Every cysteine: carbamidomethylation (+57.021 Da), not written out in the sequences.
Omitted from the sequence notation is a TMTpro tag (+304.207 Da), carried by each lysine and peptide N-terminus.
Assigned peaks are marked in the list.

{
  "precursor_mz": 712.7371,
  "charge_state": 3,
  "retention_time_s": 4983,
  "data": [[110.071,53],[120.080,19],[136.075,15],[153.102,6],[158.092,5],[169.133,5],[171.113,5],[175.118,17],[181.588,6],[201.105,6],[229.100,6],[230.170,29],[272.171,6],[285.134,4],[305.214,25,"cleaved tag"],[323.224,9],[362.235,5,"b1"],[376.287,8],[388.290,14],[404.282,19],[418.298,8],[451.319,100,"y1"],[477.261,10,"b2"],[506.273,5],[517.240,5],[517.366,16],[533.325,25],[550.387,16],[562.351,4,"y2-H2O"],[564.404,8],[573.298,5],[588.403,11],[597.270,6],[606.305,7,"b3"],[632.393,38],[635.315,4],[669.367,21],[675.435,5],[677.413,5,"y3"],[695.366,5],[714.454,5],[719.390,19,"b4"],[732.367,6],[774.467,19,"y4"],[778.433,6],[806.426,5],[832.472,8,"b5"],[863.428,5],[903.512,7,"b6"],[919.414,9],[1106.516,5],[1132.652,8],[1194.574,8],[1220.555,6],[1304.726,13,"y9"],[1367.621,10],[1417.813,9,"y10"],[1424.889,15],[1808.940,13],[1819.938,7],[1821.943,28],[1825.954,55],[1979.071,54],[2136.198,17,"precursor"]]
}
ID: GDEILAATMRPPEK
Assignment confidence: 99%
Modifications: only the fixed ones
Theoretical neutral mass: 2135.1906 Da
Share of listed intensity explained: 27%
Bonds covered: 9 of 13
From protein: RING-type E3 ubiquitin-protein ligase PPIL2 (Ppil2, Q9D787)
Residues: 217-230
Measured neutral mass: 2135.189 Da

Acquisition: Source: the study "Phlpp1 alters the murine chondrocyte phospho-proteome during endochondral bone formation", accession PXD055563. Sample source (organism): Mus musculus. Sample details: material: chondrocytes; extract: total protein (unenriched); fraction: 06. The digest was prepared with trypsin. These spectra were measured on Orbitrap Fusion Lumos.